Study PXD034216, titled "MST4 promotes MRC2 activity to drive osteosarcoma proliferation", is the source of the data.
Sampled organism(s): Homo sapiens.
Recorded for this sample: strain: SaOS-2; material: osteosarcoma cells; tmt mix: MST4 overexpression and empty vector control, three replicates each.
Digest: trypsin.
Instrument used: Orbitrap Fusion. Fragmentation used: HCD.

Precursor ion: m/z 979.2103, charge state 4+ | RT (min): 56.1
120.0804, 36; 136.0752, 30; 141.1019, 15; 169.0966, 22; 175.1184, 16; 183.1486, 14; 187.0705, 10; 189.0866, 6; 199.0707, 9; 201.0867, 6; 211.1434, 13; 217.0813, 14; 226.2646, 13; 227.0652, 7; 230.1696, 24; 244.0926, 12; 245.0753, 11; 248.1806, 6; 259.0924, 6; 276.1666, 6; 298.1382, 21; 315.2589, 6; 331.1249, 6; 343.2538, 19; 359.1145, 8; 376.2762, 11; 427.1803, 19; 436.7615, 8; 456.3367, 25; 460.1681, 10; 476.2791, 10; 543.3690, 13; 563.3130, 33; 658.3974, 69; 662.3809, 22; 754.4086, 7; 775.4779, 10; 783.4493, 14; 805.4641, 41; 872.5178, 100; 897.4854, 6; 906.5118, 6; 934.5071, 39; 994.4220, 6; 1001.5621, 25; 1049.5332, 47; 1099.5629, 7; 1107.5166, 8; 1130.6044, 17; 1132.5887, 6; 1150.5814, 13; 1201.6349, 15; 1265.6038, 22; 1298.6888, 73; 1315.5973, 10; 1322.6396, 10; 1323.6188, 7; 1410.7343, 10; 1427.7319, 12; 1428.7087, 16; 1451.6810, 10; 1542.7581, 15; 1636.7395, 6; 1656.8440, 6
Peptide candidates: {"(tmt)-LISDFEDTDGEGGAYTDNELDEPAEEPLVSSITR": "firm"}
Molecular formula: C164[13C]4H258N39[15N]O67
Calculated mass: 3912.8116 Da
Error: +0.1 ppm
Order taken from the database: G12-A14, Y15-L20, P27-L28, S31-I32
Fragment ions:
120.0804, 36 = immonium F; 136.0752, 30 = immonium Y; 141.1019, 15 = internal-PA-CO; 169.0966, 22 = internal-PA; 175.1184, 16 = y1; 183.1486, 14 = internal-PL-CO; 187.0705, 10 = internal-GE; 189.0866, 6 = internal-DT-CO; 199.0707, 9 = internal-DT-H2O; 201.0867, 6 = internal-AE; 211.1434, 13 = internal-PL; 217.0813, 14 = internal-DT; 226.2646, 13 = ?; 227.0652, 7 = internal-ED-H2O; 230.1696, 24 = whole tag; 244.0926, 12 = internal-NE; 245.0753, 11 = internal-ED; 248.1806, 6 = ?; 259.0924, 6 = internal-EE; 276.1666, 6 = y2; 298.1382, 21 = internal-EPA; 315.2589, 6 = a1; 331.1249, 6 = internal-TDN; 343.2538, 19 = b1; 359.1145, 8 = ?; 376.2762, 11 = ?; 427.1803, 19 = internal-EPAE; 436.7615, 8 = y8²⁺; 456.3367, 25 = b2; 460.1681, 10 = internal-TDNE; 476.2791, 10 = y4; 543.3690, 13 = b3; 563.3130, 33 = y5; 658.3974, 69 = b4; 662.3809, 22 = y6; 754.4086, 7 = ?; 775.4779, 10 = ?; 783.4493, 14 = ?; 805.4641, 41 = b5; 872.5178, 100 = y8; 897.4854, 6 = ?; 906.5118, 6 = a6; 934.5071, 39 = b6; 994.4220, 6 = ?; 1001.5621, 25 = y9; 1049.5332, 47 = b7; 1099.5629, 7 = ?; 1107.5166, 8 = ?; 1130.6044, 17 = y10; 1132.5887, 6 = ?; 1150.5814, 13 = b8; 1201.6349, 15 = y11; 1265.6038, 22 = b9; 1298.6888, 73 = y12; 1315.5973, 10 = ?; 1322.6396, 10 = b10; 1323.6188, 7 = ?; 1410.7343, 10 = ?; 1427.7319, 12 = y13; 1428.7087, 16 = ?; 1451.6810, 10 = b11; 1542.7581, 15 = y14; 1636.7395, 6 = b14; 1656.8440, 6 = ?